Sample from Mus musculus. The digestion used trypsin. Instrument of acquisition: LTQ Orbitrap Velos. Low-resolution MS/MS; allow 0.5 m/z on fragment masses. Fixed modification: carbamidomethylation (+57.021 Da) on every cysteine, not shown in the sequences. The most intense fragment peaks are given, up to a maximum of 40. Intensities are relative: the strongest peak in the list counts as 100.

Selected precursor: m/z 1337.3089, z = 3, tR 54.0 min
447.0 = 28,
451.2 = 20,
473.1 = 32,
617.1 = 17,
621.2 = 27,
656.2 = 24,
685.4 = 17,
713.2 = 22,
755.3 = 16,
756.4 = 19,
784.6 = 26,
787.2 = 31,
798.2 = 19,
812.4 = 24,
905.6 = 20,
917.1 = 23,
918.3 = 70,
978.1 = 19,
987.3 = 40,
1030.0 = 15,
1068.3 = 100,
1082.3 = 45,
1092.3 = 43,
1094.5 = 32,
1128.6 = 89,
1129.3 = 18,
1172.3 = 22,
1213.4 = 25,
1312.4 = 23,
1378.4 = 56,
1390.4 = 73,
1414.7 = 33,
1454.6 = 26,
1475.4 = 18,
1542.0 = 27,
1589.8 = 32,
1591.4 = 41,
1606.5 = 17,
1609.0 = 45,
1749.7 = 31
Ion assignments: 1082.3 -> y9; 1213.4 -> y10 +M; 1475.4 -> y12 +VY; 1606.5 -> y13 +M; 787.2 -> b8; 1128.6 -> b11 +EIV; 1312.4 -> b13 +AI; 918.3 -> y8-NH3
Potential peptides:
  AAICSGKVEIVAINDPFIDLNYMVYMFQYDSTHGK (probable, 90%)
Modifications: only the fixed ones | Monoisotopic mass: 4008.9100 Da | Precursor error: -1.3 ppm | Explained intensity: 24% | Backbone bonds with an ion: 7 of 34 | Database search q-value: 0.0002 | Observed mass: 4008.905 Da